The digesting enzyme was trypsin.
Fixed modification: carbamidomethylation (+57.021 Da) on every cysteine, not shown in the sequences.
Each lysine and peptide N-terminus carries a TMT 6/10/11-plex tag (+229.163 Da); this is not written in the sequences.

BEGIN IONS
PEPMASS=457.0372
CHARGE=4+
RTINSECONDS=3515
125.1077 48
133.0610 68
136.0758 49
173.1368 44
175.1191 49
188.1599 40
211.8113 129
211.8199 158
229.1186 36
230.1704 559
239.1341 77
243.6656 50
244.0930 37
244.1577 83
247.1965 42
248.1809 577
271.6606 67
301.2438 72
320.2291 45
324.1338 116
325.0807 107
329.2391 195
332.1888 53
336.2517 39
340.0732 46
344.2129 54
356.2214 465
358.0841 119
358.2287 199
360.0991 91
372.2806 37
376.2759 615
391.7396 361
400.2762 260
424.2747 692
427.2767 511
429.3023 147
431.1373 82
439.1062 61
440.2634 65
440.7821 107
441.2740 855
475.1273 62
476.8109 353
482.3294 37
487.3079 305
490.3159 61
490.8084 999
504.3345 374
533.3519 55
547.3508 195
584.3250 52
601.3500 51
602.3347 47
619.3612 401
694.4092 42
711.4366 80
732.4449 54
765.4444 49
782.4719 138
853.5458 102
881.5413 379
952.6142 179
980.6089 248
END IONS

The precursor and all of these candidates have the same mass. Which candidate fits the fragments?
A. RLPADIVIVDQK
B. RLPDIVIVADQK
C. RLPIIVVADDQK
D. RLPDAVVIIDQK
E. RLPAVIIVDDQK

Chosen: D (RLPDAVVIIDQK). Match counts for b and y ions: 5 for A, 5 for B, 3 for C, 13 for D and 3 for E.

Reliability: confident, 99%
Peak identities: 490.8084 -> b7++, 441.2740 -> b6++, 376.2759 -> y1+, 230.1704 -> intact tag, 356.2214 -> b4++, 619.3612 -> y3+, 881.5413 -> b6+, 504.3345 -> y2+, 391.7396 -> b5++, 487.3079 -> y2-NH3+, 980.6089 -> b7+, 547.3508 -> b8++, 952.6142 -> a7+, 782.4719 -> b5+, 853.5458 -> a6+, 244.1577 -> y2-NH3++, 711.4366 -> b4+, 732.4449 -> y4+, 601.3500 -> y3-H2O+, 765.4444 -> b5-NH3+, 602.3347 -> y3-NH3+, 694.4092 -> b4-NH3+, 482.3294 -> b2-NH3+, 244.0930 -> DQ internal, 229.1186 -> ID internal